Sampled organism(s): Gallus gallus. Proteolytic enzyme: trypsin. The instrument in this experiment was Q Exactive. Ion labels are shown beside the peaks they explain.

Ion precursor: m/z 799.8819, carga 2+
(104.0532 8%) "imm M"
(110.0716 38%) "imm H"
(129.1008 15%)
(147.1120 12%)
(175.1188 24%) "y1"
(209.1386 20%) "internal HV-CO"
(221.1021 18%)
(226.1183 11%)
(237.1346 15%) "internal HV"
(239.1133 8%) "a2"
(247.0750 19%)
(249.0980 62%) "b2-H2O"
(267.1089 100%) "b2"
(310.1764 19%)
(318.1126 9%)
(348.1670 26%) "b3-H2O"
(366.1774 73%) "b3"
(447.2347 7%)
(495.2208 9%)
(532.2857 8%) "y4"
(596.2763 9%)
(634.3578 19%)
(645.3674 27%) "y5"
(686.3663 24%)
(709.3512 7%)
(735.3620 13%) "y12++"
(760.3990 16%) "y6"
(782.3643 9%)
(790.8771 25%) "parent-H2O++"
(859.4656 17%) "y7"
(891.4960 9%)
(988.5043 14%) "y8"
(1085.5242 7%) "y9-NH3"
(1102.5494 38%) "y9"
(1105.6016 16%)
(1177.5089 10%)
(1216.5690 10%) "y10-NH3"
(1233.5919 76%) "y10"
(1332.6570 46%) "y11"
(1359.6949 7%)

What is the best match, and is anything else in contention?
EHVMNEVDINKDR - near certain, 99%
Likely interfering peptide: VEHETLKEPQVYK (2+, m/z 800.42): 147.1120 y1, 310.1764 y2, 495.2208 b4, 634.3578 y5, 709.3512 b6, 891.4960 y7